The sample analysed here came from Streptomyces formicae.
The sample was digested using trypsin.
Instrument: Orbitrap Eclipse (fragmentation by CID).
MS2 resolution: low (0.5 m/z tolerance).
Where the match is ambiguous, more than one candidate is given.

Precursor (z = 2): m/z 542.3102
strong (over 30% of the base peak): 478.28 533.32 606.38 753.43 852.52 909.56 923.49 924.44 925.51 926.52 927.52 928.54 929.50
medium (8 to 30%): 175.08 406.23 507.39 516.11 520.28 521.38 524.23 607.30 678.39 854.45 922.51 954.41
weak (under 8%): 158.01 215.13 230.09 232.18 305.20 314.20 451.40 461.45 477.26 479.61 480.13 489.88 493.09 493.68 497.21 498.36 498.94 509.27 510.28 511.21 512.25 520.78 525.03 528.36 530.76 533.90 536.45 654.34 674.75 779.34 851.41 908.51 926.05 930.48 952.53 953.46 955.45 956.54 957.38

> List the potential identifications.
(tmtpro)-TAEFVGR
Confidence: very high
Runners-up: none found

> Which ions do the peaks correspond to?
mz,ion
175.08,y1
232.18,y2
478.28,y4
607.30,y5
678.39,y6
406.23,b1
477.26,b2
606.38,b3
753.43,b4
852.52,b5
909.56,b6
158.01,y1-17
215.13,y2-17
314.20,y3-17
533.32,precursor-18(2+)

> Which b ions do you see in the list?
b1, b2, b3, b4, b5 and b6.

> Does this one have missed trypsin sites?
It has none.

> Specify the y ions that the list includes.
y1, y2, y4, y5 and y6.